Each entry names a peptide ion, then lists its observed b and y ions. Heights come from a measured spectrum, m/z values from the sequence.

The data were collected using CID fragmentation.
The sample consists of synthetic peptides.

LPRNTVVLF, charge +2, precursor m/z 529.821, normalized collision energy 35
BEGIN PEAKS
m/z=166.086, I=9 <y(1)>
m/z=279.170, I=39 <y(2)>
m/z=341.206, I=3 <b(6)^2+>
m/z=367.245, I=1 <b(3)>
m/z=378.239, I=6 <y(3)>
m/z=390.740, I=56 <b(7)^2+>
m/z=424.753, I=3 <y(7)^2+>
m/z=447.282, I=96 <b(8)^2+>
m/z=473.279, I=2 <y(8)^2+>
m/z=582.336, I=1 <b(5)>
m/z=681.404, I=23 <b(6)>
m/z=780.473, I=100 <b(7)>
m/z=893.557, I=23 <b(8)>
END PEAKS

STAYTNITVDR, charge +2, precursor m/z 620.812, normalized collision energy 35
BEGIN PEAKS
m/z=189.087, I=3 <b(2)>
m/z=260.124, I=10 <b(3)>
m/z=290.146, I=21 <y(2)>
m/z=389.214, I=28 <y(3)>
m/z=409.722, I=1 <y(7)^2+>
m/z=423.187, I=15 <b(4)>
m/z=490.262, I=89 <y(4)>
m/z=491.254, I=20 <y(8)^2+>
m/z=524.235, I=13 <b(5)>
m/z=526.772, I=23 <y(9)^2+>
m/z=577.296, I=6 <y(10)^2+>
m/z=603.346, I=73 <y(5)>
m/z=638.278, I=6 <b(6)>
m/z=717.389, I=52 <y(6)>
m/z=751.362, I=31 <b(7)>
m/z=818.437, I=100 <y(7)>
m/z=852.410, I=11 <b(8)>
m/z=951.478, I=7 <b(9)>
m/z=981.500, I=62 <y(8)>
m/z=1052.537, I=35 <y(9)>
m/z=1066.505, I=8 <b(10)>
END PEAKS

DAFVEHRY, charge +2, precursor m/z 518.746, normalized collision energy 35
BEGIN PEAKS
m/z=187.071, I=7 <b(2)>
m/z=302.646, I=1 <y(4)^2+>
m/z=334.140, I=47 <b(3)>
m/z=338.182, I=17 <y(2)>
m/z=352.180, I=17 <y(5)^2+>
m/z=425.714, I=98 <y(6)^2+>
m/z=428.209, I=35 <b(7)^2+>
m/z=433.208, I=11 <b(4)>
m/z=461.233, I=60 <y(7)^2+>
m/z=475.241, I=60 <y(3)>
m/z=562.251, I=5 <b(5)>
m/z=604.284, I=100 <y(4)>
m/z=699.310, I=7 <b(6)>
m/z=703.352, I=67 <y(5)>
m/z=850.421, I=12 <y(6)>
m/z=855.411, I=1 <b(7)>
END PEAKS

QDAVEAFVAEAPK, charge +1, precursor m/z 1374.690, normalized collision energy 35
BEGIN PEAKS
m/z=414.198, I=2 <b(4)>
m/z=444.245, I=5 <y(4)>
m/z=515.282, I=23 <y(5)>
m/z=543.241, I=2 <b(5)>
m/z=614.351, I=17 <y(6)>
m/z=761.419, I=25 <y(7)>
m/z=832.456, I=29 <y(8)>
m/z=860.415, I=13 <b(8)>
m/z=931.452, I=15 <b(9)>
m/z=961.499, I=21 <y(9)>
m/z=1060.567, I=35 <y(10)>
m/z=1131.604, I=100 <y(11)>
m/z=1228.584, I=7 <b(12)>
m/z=1246.631, I=6 <y(12)>
END PEAKS

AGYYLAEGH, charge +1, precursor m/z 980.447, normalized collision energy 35
BEGIN PEAKS
m/z=292.129, I=3 <b(3)>
m/z=342.141, I=21 <y(3)>
m/z=413.178, I=62 <y(4)>
m/z=455.193, I=16 <b(4)>
m/z=526.262, I=55 <y(5)>
m/z=568.277, I=45 <b(5)>
m/z=639.314, I=51 <b(6)>
m/z=689.325, I=52 <y(6)>
m/z=768.356, I=76 <b(7)>
m/z=825.378, I=100 <b(8)>
m/z=852.389, I=43 <y(7)>
m/z=909.410, I=10 <y(8)>
END PEAKS

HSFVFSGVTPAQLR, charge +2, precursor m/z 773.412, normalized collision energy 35
BEGIN PEAKS
m/z=225.098, I=8 <b(2)>
m/z=288.203, I=3 <y(2)>
m/z=372.167, I=14 <b(3)>
m/z=416.262, I=3 <y(3)>
m/z=431.216, I=3 <b(8)^2+>
m/z=471.235, I=31 <b(4)>
m/z=530.267, I=11 <b(10)^2+>
m/z=584.352, I=58 <y(5)>
m/z=587.833, I=3 <y(11)^2+>
m/z=618.303, I=25 <b(5)>
m/z=629.814, I=3 <b(12)^2+>
m/z=661.367, I=3 <y(12)^2+>
m/z=685.399, I=64 <y(6)>
m/z=686.356, I=19 <b(13)^2+>
m/z=705.336, I=19 <b(6)>
m/z=762.357, I=8 <b(7)>
m/z=784.468, I=17 <y(7)>
m/z=841.489, I=50 <y(8)>
m/z=861.425, I=33 <b(8)>
m/z=928.521, I=67 <y(9)>
m/z=962.473, I=31 <b(9)>
m/z=1075.589, I=100 <y(10)>
m/z=1130.563, I=3 <b(11)>
m/z=1174.658, I=39 <y(11)>
m/z=1258.621, I=3 <b(12)>
m/z=1321.726, I=50 <y(12)>
m/z=1371.706, I=8 <b(13)>
m/z=1408.758, I=14 <y(13)>
END PEAKS

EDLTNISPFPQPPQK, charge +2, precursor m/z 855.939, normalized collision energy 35
BEGIN PEAKS
m/z=372.224, I=1 <y(3)>
m/z=459.209, I=1 <b(4)>
m/z=469.277, I=26 <y(4)>
m/z=469.758, I=4 <y(8)^2+>
m/z=573.251, I=3 <b(5)>
m/z=677.362, I=3 <y(12)^2+>
m/z=686.336, I=27 <b(6)>
m/z=694.388, I=17 <y(6)>
m/z=733.904, I=3 <y(13)^2+>
m/z=773.368, I=13 <b(7)>
m/z=841.457, I=3 <y(7)>
m/z=938.509, I=53 <y(8)>
m/z=1017.489, I=6 <b(9)>
m/z=1025.542, I=100 <y(9)>
m/z=1138.625, I=8 <y(10)>
m/z=1242.600, I=23 <b(11)>
m/z=1252.668, I=6 <y(11)>
m/z=1353.716, I=2 <y(12)>
m/z=1564.764, I=1 <b(14)>
END PEAKS

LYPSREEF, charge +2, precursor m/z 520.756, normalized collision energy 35
BEGIN PEAKS
m/z=277.155, I=24 <b(2)>
m/z=373.695, I=1 <b(6)^2+>
m/z=382.682, I=100 <y(6)^2+>
m/z=438.217, I=2 <b(7)^2+>
m/z=464.214, I=2 <y(7)^2+>
m/z=667.305, I=1 <y(5)>
m/z=764.357, I=78 <y(6)>
m/z=875.426, I=2 <b(7)>
END PEAKS

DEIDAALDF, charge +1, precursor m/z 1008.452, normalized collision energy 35
BEGIN PEAKS
m/z=358.161, I=7 <b(3)>
m/z=465.234, I=4 <y(4)>
m/z=473.188, I=5 <b(4)>
m/z=536.271, I=5 <y(5)>
m/z=544.225, I=11 <b(5)>
m/z=615.262, I=72 <b(6)>
m/z=651.298, I=3 <y(6)>
m/z=728.346, I=100 <b(7)>
m/z=764.383, I=7 <y(7)>
m/z=843.373, I=97 <b(8)>
END PEAKS

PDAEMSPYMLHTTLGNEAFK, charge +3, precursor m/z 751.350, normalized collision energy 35
BEGIN PEAKS
m/z=213.087, I=3 <b(2)>
m/z=284.124, I=12 <b(3)>
m/z=294.181, I=2 <y(2)>
m/z=365.218, I=5 <y(3)>
m/z=413.167, I=19 <b(4)>
m/z=440.232, I=3 <y(8)^2+>
m/z=494.261, I=3 <y(4)>
m/z=544.207, I=12 <b(5)>
m/z=559.285, I=12 <y(10)^2+>
m/z=608.304, I=6 <y(5)>
m/z=615.828, I=3 <y(11)^2+>
m/z=631.239, I=16 <b(6)>
m/z=636.773, I=16 <b(11)^2+>
m/z=665.325, I=25 <y(6)>
m/z=681.348, I=5 <y(12)^2+>
m/z=687.297, I=17 <b(12)^2+>
m/z=737.821, I=14 <b(13)^2+>
m/z=762.879, I=2 <y(13)^2+>
m/z=778.409, I=9 <y(7)>
m/z=794.363, I=5 <b(14)^2+>
m/z=811.406, I=58 <y(14)^2+>
m/z=854.922, I=75 <y(15)^2+>
m/z=879.457, I=20 <y(8)>
m/z=891.355, I=8 <b(8)>
m/z=920.442, I=100 <y(16)^2+>
m/z=944.416, I=14 <b(17)^2+>
m/z=979.935, I=5 <b(18)^2+>
m/z=980.505, I=33 <y(9)>
m/z=984.963, I=38 <y(17)^2+>
m/z=1020.482, I=89 <y(18)^2+>
m/z=1022.396, I=8 <b(9)>
m/z=1053.469, I=5 <b(19)^2+>
m/z=1077.995, I=42 <y(19)^2+>
m/z=1117.564, I=12 <y(10)>
m/z=1135.480, I=8 <b(10)>
m/z=1230.648, I=3 <y(11)>
m/z=1361.688, I=3 <y(12)>
m/z=1621.804, I=2 <y(14)>
END PEAKS

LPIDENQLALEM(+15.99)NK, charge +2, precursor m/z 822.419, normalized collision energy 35
BEGIN PEAKS
m/z=261.156, I=4 <y(2)>
m/z=324.228, I=5 <b(3)>
m/z=408.191, I=23 <y(3)>
m/z=439.255, I=15 <b(4)>
m/z=537.234, I=44 <y(4)>
m/z=538.774, I=9 <y(9)^2+>
m/z=568.298, I=11 <b(5)>
m/z=650.318, I=59 <y(5)>
m/z=682.341, I=9 <b(6)>
m/z=717.351, I=4 <y(12)^2+>
m/z=721.355, I=72 <y(6)>
m/z=765.877, I=100 <y(13)^2+>
m/z=810.399, I=14 <b(7)>
m/z=834.439, I=34 <y(7)>
m/z=923.483, I=15 <b(8)>
m/z=962.498, I=15 <y(8)>
m/z=994.520, I=27 <b(9)>
m/z=1076.541, I=34 <y(9)>
m/z=1107.604, I=23 <b(10)>
m/z=1205.583, I=24 <y(10)>
m/z=1236.647, I=16 <b(11)>
m/z=1320.610, I=49 <y(11)>
m/z=1383.682, I=4 <b(12)>
m/z=1433.694, I=18 <y(12)>
m/z=1497.725, I=3 <b(13)>
m/z=1530.747, I=1 <y(13)>
END PEAKS